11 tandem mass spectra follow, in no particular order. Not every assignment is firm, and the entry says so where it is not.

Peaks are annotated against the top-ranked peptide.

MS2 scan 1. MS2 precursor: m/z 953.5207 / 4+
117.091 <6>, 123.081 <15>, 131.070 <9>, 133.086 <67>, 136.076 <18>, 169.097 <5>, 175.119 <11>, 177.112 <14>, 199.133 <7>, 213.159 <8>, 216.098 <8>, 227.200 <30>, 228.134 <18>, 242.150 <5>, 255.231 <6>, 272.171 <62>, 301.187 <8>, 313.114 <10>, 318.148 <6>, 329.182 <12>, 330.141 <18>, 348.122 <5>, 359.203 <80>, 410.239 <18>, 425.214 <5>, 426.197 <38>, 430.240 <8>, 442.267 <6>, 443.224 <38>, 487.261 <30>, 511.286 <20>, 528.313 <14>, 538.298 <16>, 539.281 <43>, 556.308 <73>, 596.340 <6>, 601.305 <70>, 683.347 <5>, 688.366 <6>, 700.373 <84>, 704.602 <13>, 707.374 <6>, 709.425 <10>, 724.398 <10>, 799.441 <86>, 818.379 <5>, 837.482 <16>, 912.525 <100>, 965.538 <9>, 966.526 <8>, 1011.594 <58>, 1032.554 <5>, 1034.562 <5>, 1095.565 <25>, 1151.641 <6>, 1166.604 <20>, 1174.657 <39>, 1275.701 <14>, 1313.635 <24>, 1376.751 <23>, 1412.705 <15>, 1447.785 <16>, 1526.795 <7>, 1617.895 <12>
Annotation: 136.076: imm. Y, 169.097: internal PA, 175.119: y1, 213.159: internal VL, 216.098: internal QS, 228.134: b2, 242.150: internal IQ, 272.171: y2, 318.148: internal AM[Oxidation]V, 329.182: internal IQS, 330.141: internal NSGA, 348.122: internal EAM[Oxidation], 359.203: y3, 410.239: internal PAIQ, 425.214: b5-H2O, 426.197: b5-NH3, 430.240: y4, 443.224: b5, 487.261: y5, 528.313: a6, 538.298: b6-H2O, 539.281: b6-NH3, 556.308: b6, 596.340: internal PAIQSV, 601.305: y6, 683.347: y7-NH3, 700.373: y7, 707.374: b8-NH3, 724.398: b8, 799.441: y8, 837.482: b9, 912.525: y9, 965.538: b10, 1011.594: y10, 1034.562: b11-H2O, 1151.641: b12, 1174.657: y11, 1275.701: y12, 1376.751: y13, 1447.785: y14, 1617.895: y16
Top hit: LNSGAIPAIQSVLEQEAM[Oxidation]VLLGLATTYVLVVNGASPR
P(correct): 0.99
Observed mass: 3810.054 Da

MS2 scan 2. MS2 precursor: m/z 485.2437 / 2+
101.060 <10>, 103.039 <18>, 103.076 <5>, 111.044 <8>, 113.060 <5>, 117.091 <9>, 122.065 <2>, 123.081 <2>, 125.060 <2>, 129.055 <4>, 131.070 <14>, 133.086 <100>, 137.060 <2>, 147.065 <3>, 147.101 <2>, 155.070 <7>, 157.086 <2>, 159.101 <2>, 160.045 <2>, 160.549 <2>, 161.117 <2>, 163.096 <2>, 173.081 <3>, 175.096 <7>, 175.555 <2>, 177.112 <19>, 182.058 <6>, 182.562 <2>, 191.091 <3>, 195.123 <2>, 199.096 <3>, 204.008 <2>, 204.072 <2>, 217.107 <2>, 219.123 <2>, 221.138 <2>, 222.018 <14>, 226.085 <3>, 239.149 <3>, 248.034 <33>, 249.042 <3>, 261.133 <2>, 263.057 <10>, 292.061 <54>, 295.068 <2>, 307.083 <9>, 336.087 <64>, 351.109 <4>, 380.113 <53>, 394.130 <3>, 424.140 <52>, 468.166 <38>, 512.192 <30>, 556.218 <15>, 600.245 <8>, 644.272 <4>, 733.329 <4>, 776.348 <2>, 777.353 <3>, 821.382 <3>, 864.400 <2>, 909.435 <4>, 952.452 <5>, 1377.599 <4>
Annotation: none made
Top hit: no peptide assigned
Observed mass: 968.473 Da

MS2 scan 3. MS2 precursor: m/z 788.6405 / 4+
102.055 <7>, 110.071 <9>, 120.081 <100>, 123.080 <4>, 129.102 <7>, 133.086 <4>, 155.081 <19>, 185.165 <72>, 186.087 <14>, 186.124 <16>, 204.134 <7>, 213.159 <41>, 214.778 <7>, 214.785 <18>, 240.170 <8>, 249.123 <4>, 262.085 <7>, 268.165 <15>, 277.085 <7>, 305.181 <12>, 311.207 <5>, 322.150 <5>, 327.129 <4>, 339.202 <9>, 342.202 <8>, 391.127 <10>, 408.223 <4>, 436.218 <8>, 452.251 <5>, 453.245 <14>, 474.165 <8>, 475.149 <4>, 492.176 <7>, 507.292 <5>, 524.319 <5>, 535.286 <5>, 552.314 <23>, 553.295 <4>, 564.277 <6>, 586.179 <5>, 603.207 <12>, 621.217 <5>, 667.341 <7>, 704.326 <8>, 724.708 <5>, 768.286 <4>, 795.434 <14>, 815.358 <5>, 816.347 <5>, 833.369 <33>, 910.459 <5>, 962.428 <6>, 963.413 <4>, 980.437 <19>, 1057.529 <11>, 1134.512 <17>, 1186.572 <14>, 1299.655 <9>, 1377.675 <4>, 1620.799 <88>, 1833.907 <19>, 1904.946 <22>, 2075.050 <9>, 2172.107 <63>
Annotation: 102.055: imm. E, 110.071: imm. H, 120.081: imm. F, 129.102: y1-H2O, 155.081: internal PG, 185.165: a2, 186.087: internal AN, 186.124: y2-H2O, 204.134: y2, 213.159: b2, 249.123: internal TF, 262.085: internal NM[Oxidation], 268.165: internal PGL, 277.085: internal M[Oxidation]E, 305.181: y3, 322.150: internal PSH, 339.202: internal PGLA, 342.202: b3, 391.127: internal NM[Oxidation]E, 452.251: y4, 453.245: internal PGLAN, 492.176: internal ETNM[Oxidation], 535.286: y5-H2O, 552.314: internal PGLANV, 553.295: y5, 564.277: internal PSHLE, 667.341: y6, 704.326: b6, 724.708: y20+++, 795.434: y7, 815.358: b7-H2O, 816.347: b7-NH3, 833.369: b7, 910.459: y8, 962.428: b8-H2O, 963.413: b8-NH3, 980.437: b8, 1057.529: y9, 1134.512: b10, 1186.572: y10, 1299.655: y11, 1620.799: y14, 1833.907: y16, 1904.946: y17, 2075.050: y19, 2172.107: y20
Top hit: LVETNM[Oxidation]EFPGLANVPSHLEFDKNTFTGK
P(correct): 0.99
Observed mass: 3150.533 Da

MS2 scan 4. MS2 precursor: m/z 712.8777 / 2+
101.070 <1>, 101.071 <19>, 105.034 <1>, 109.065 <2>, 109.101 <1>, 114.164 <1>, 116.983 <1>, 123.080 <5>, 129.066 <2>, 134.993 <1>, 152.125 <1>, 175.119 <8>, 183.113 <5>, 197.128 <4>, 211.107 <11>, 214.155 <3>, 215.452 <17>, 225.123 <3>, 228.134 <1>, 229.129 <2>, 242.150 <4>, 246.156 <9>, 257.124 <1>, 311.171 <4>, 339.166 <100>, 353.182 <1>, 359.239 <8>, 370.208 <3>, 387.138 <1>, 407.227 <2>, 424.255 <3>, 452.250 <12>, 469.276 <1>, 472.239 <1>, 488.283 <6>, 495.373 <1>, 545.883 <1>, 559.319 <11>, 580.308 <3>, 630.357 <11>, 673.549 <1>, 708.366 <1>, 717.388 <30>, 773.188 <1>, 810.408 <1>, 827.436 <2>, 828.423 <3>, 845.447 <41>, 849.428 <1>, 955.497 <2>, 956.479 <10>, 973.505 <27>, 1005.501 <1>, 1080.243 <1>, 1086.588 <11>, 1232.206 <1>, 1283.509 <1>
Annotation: none made
Top hit: unidentified
Observed mass: 1423.741 Da

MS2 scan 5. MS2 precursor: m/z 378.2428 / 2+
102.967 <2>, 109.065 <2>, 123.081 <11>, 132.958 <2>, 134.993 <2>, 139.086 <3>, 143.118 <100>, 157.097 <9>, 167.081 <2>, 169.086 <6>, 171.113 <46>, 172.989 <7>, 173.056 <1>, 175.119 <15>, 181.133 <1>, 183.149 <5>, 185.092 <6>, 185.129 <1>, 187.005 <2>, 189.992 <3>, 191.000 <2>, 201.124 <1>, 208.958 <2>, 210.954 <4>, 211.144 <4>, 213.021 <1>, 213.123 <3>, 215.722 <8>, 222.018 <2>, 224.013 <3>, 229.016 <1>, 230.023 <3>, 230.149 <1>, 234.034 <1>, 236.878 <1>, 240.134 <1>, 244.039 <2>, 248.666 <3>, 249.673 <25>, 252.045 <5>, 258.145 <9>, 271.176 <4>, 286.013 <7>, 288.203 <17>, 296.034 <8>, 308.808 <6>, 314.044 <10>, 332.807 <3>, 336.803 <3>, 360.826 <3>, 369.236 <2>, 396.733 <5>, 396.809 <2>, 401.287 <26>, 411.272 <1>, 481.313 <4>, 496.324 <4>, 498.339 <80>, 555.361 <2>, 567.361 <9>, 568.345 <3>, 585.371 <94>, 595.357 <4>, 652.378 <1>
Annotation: 143.118: a2, 157.097: internal SP-CO, 167.081: internal SP-H2O, 171.113: b2, 175.119: y1, 183.149: internal PI-CO, 185.092: internal SP, 201.124: internal LS, 211.144: internal PI, 230.149: a3, 240.134: b3-H2O, 249.673: y4++, 258.145: b3, 271.176: y2-NH3, 288.203: y2, 369.236: p-H2O++, 401.287: y3, 481.313: y4-NH3, 498.339: y4, 567.361: y5-H2O, 568.345: y5-NH3, 585.371: y5
Top hit: GLSPILR
P(correct): 0.90
Observed mass: 754.471 Da

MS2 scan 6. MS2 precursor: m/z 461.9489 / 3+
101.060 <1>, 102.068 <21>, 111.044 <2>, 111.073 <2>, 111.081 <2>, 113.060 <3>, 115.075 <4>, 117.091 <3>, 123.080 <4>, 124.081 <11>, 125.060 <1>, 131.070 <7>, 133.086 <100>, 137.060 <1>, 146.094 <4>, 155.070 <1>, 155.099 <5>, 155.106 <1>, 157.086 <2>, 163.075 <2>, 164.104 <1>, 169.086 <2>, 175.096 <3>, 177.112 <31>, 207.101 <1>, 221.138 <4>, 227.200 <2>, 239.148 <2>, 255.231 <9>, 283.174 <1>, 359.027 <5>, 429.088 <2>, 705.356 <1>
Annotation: none made
Top hit: not identified
Observed mass: 1382.825 Da

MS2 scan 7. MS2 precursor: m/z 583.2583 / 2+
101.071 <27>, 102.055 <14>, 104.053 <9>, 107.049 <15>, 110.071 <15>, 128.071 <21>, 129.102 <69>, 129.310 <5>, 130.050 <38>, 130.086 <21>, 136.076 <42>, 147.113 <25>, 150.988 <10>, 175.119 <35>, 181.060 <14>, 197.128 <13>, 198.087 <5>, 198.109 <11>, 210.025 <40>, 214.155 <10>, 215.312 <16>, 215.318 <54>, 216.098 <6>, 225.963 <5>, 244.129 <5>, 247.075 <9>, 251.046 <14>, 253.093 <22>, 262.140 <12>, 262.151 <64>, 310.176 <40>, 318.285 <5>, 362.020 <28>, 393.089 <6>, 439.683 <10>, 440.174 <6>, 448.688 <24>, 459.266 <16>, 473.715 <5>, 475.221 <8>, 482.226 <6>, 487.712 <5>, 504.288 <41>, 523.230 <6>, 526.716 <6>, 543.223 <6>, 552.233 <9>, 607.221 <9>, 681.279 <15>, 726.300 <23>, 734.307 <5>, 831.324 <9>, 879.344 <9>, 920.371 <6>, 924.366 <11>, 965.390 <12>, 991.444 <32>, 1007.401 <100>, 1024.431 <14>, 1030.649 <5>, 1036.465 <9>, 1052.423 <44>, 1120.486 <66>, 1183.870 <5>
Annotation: none made
Top hit: unknown
Observed mass: 1164.502 Da

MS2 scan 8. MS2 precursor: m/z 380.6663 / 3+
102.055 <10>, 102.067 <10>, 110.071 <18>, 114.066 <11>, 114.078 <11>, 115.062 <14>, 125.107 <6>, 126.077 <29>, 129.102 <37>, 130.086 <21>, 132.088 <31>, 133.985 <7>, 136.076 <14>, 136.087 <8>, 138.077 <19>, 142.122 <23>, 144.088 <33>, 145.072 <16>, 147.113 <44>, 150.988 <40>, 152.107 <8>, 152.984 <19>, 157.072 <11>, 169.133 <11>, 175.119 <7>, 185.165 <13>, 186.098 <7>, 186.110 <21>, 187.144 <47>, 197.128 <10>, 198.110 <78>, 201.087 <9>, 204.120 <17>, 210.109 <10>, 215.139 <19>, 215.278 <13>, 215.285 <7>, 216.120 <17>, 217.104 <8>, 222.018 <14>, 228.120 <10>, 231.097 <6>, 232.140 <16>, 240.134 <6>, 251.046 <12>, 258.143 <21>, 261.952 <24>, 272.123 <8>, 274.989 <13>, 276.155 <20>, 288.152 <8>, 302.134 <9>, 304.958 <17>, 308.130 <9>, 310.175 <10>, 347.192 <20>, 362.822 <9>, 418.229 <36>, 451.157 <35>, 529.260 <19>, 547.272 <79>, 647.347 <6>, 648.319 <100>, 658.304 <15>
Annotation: none made
Top hit: no peptide assigned
Observed mass: 1138.977 Da

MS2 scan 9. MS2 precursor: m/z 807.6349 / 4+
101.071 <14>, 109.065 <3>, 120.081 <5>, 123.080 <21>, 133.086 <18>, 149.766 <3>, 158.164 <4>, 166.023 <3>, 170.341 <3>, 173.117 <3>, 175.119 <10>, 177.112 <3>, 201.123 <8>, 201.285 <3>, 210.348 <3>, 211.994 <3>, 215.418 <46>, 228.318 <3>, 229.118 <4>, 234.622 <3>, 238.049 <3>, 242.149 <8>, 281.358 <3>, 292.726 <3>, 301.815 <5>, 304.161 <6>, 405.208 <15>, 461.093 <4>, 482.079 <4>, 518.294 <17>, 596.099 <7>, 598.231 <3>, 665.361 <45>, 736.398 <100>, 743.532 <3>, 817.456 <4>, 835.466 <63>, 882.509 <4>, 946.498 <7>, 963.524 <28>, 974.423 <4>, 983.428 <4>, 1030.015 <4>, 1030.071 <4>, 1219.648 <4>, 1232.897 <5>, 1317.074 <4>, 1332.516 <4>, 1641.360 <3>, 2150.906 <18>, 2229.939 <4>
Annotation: 101.071: imm. Q, 120.081: b2-H2O++, 175.119: y1, 201.123: internal DL-CO, 229.118: internal DL, 242.149: internal LQ, 304.161: y2, 405.208: y3, 518.294: y4, 665.361: y5, 736.398: y6, 817.456: y7-H2O, 835.466: y7, 946.498: y8-NH3, 963.524: y8, 974.423: b17-H2O++, 983.428: b17++
Top hit: KQELM[Oxidation]TEYQAHETDTGSADLQVAFLTER
P(correct): 0.90
Observed mass: 3226.510 Da

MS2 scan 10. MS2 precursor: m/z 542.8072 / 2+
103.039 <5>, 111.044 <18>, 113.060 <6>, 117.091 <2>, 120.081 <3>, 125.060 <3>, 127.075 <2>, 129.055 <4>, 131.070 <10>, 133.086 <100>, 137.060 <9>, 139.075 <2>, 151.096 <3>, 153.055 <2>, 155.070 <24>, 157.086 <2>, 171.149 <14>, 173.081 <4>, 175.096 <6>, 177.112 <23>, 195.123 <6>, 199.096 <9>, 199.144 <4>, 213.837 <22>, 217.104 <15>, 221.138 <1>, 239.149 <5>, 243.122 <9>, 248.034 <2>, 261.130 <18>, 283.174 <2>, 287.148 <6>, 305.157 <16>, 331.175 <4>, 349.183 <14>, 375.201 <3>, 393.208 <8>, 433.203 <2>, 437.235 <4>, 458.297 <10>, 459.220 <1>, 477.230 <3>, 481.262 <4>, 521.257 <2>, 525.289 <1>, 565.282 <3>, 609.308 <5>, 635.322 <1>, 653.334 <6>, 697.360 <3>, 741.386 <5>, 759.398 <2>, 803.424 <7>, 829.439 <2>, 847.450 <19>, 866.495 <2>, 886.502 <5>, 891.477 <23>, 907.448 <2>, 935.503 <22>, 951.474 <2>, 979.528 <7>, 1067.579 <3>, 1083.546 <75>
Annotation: none made
Top hit: unknown
Observed mass: 1083.600 Da

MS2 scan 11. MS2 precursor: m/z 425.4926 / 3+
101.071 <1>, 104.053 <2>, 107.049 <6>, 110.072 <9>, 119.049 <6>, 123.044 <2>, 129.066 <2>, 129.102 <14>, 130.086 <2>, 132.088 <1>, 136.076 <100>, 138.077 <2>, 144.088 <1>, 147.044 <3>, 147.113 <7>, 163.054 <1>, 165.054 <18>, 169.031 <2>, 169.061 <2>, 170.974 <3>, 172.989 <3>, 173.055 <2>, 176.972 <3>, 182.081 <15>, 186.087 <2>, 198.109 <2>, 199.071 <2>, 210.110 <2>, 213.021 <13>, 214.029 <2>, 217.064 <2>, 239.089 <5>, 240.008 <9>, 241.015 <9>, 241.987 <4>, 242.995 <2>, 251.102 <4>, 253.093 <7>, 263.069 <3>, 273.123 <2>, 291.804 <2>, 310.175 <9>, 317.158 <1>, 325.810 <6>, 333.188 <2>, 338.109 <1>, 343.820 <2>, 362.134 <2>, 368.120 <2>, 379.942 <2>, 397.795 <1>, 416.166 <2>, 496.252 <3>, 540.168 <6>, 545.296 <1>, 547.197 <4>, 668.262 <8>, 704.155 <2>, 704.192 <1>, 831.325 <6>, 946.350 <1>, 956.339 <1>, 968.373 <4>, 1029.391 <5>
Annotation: none made
Top hit: unknown
Observed mass: 1273.456 Da

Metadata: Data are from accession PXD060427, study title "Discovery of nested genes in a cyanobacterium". Sample source (organism): Synechocystis sp. PCC 6803. High-density culture, rhamnose induction 24 h, bead lysis, DDM solubilisation, anti-FLAG M2 co-IP, FLAG peptide elution; Lys-C/trypsin digestion, StageTip cleanup; EASY-nLC 1200 C18 36 min gradient, Q Exactive HF DDA top7 HCD. For digestion, trypsin was used. Source instrument: Q Exactive HF. Processing: isotope clusters collapsed and converted to charge 1; other peaks left as measured.